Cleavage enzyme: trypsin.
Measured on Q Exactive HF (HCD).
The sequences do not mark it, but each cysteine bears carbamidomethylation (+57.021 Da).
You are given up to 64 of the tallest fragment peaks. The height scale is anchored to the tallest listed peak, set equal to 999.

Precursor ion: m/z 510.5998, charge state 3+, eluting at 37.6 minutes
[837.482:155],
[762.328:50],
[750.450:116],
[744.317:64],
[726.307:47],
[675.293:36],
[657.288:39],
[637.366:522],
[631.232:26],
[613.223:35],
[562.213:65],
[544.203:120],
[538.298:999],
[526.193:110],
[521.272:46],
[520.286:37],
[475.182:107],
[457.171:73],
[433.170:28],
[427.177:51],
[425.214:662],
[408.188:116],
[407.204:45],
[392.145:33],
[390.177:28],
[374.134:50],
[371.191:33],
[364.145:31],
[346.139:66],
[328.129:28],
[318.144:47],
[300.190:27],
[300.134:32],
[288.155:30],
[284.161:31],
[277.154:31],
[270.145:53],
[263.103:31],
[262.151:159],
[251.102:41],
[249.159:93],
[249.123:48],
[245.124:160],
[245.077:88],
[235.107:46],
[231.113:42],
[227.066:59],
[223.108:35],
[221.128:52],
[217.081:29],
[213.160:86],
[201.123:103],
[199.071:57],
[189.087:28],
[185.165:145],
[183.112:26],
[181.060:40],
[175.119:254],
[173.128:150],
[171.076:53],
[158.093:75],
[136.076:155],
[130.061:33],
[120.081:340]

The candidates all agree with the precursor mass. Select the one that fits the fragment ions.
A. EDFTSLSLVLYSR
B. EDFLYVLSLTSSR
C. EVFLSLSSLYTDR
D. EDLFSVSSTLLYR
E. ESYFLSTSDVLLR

Answer: A (EDFTSLSLVLYSR). Matches (b and y ions) = 9 for A, 4 for B, 2 for C, 2 for D and 2 for E.

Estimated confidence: 0.99
Fragment annotation: 120.081 (immonium F) | 136.076 (immonium Y) | 158.093 (y1-17) | 171.076 (TS-18 internal) | 173.128 (SL-28 internal) | 175.119 (y1) | 183.112 (SL-18 internal) | 185.165 (LV-28 internal) | 189.087 (TS internal) | 201.123 (SL internal) | 213.160 (LV internal) | 217.081 (a2) | 221.128 (FT-28 internal) | 223.108 (YS-28 internal) | 227.066 (b2-18) | 231.113 (FT-18 internal) | 235.107 (DF-28 internal) | 245.077 (b2) | 245.124 (y2-17) | 249.123 (FT internal) | 249.159 (LY-28 internal) | 251.102 (YS internal) | 262.151 (y2) | 263.103 (DF internal) | 270.145 (SLS-18 internal) | 277.154 (LY internal) | 288.155 (SLS internal) | 300.190 (SLV internal) | 374.134 (b3-18) | 392.145 (b3) | 407.204 (y3-18) | 408.188 (y3-17) | 425.214 (y3) | 475.182 (b4-18) | 520.286 (y4-18) | 521.272 (y4-17) | 538.298 (y4) | 562.213 (b5-18) | 637.366 (y5) | 675.293 (b6-18) | 750.450 (y6) | 762.328 (b7-18) | 837.482 (y7)